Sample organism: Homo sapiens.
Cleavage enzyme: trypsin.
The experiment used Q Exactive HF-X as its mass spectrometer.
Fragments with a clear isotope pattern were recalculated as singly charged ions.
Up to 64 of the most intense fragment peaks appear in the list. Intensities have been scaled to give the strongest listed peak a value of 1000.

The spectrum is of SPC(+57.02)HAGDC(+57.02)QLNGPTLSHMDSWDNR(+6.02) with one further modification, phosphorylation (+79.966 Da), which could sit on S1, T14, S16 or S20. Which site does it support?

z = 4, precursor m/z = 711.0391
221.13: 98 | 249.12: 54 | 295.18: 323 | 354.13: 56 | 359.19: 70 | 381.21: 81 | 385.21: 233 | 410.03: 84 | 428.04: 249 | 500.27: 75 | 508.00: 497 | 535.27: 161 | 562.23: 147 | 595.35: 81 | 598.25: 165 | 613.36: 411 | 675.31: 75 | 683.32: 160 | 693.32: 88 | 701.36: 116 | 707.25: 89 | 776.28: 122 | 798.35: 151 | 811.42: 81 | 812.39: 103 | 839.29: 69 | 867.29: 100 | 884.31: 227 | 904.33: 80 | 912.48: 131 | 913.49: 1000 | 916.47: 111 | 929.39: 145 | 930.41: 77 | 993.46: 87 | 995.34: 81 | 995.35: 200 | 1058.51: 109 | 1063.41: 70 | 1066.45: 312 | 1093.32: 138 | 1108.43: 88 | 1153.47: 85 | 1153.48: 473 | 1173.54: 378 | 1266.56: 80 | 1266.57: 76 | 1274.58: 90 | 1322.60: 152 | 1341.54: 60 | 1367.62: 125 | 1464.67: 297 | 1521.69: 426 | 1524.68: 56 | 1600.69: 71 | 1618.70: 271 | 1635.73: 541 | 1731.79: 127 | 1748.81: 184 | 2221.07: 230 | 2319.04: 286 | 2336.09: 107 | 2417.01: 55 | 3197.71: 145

Site assignment: S1 (S(+79.97)PC(+57.02)HAGDC(+57.02)QLNGPTLSHMDSWDNR(+6.02)). Judged by y12 at 1464.67, y13 at 1521.69 and y14 at 1635.73, the fit is to S1 and not to T14. Modification at S1 explains y12 at 1464.67, y13 at 1521.69 and y14 at 1635.73; modification at S16 does not. Modification at S1 explains y8 at 1066.45, y13 at 1521.69 and y14 at 1635.73; modification at S20 does not.

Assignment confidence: very high, 99%
Assigned peaks: 1635.73 = y14; 1521.69 = y13; 295.18 = y2; 1066.45 = y8; 1464.67 = y12; 1618.70 = y14-NH3; 995.35 = b9-H3PO4; 1748.81 = y15; 683.32 = y5; 798.35 = y6; 929.39 = y7; 1093.32 = b9; 1731.79 = y15-NH3; 1367.62 = y11; 867.29 = b8-H3PO4; 707.25 = b7-H3PO4; 1108.43 = b10-H3PO4; 1153.47 = y9; 1266.56 = y10; 354.13 = b7-H3PO4²⁺